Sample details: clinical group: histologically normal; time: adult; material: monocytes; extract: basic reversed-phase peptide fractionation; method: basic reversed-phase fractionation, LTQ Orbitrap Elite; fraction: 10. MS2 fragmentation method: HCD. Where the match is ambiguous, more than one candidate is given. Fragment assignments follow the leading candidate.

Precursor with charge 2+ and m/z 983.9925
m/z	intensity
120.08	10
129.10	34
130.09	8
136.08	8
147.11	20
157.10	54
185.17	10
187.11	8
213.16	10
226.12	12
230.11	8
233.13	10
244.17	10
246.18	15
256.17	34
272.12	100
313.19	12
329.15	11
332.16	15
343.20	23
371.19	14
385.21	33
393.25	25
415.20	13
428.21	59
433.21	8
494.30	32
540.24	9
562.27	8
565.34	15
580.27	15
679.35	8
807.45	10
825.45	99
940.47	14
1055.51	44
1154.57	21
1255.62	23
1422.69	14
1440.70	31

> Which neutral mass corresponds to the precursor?
M = (m/z − 1.00728) × 2 = 1965.970 Da.

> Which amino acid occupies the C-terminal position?
K, that is, lysine.

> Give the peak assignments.
147.11 = y1+, 246.18 = y2+, 393.25 = y3+, 494.30 = y4+, 565.34 = y5+, 825.45 = y7+, 940.47 = y8+, 1055.51 = y9+, 1154.57 = y10+, 1255.62 = y11+, 1440.70 = y13+, 157.10 = b1+, 256.17 = b2+, 313.19 = b3+, 428.21 = b4+, 130.09 = y1-NH3+, 1422.69 = y13-H2O+, 129.10 = a1+, 230.11 = int. QT, 272.12 = int. VGD, 329.15 = int. GDVG, 332.16 = int. PYA, 371.19 = int. VGDV, 433.21 = int. PYAT, 580.27 = int. PYATF, 679.35 = int. PYATFV, 120.08 = imm(F), 136.08 = imm(Y)

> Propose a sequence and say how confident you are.
(carb)-LVGDVGQTVDDPYATFVK
Posterior probability: 99%

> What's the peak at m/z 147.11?
m/z 147.11: y1+, the last residue (K), charge 1+.

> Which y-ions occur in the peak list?
y1, y2, y3, y4, y5, y7, y8, y9, y10, y11 and y13.

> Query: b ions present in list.
b1, b2, b3 and b4.

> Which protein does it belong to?
Cofilin-1 (CFL1, P23528), residues 56 to 73.